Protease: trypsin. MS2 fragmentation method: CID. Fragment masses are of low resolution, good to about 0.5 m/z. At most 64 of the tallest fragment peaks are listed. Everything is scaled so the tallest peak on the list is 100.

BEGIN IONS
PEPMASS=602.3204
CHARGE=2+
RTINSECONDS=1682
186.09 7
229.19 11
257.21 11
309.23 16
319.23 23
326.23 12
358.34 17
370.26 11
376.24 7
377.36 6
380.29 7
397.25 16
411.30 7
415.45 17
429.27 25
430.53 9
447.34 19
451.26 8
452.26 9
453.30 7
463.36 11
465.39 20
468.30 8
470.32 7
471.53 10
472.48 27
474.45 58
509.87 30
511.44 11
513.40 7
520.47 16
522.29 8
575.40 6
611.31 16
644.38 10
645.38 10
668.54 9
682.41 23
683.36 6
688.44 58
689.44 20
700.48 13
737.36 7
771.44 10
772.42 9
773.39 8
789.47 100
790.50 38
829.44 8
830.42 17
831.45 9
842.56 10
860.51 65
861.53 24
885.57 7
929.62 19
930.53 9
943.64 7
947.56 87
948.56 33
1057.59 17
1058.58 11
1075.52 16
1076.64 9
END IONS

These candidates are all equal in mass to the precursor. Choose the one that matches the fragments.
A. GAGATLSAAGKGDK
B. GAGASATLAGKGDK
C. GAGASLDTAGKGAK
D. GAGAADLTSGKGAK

Answer: B
The b and y ions that match come to 14 for A, 18 for B, 11 for C and 9 for D.

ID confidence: 99%
Matched peaks: y3 = 319.23 | y4 = 447.34 | y6 = 575.40 | y7 = 688.44 | y8 = 789.47 | y9 = 860.51 | y10 = 947.56 | y10^2 = 474.45 | y11^2 = 509.87 | y12 = 1075.52 | b3 = 186.09 | b4 = 257.21 | b9 = 700.48 | b11 = 885.57 | b13 = 1057.59 | y4-H2O = 429.27 | y8-H2O = 771.44 | y9-H2O = 842.56 | b5-H2O = 326.23 | b6-H2O = 397.25 | b8-H2O = 611.31 | b9-H2O = 682.41 | a4 = 229.19 | b9-H2O M+1 = 683.36 | y7 M+1 = 689.44 | y8 M+1 = 790.50 | y9 M+1 = 861.53 | y10 M+1 = 948.56 | y12 M+1 = 1076.64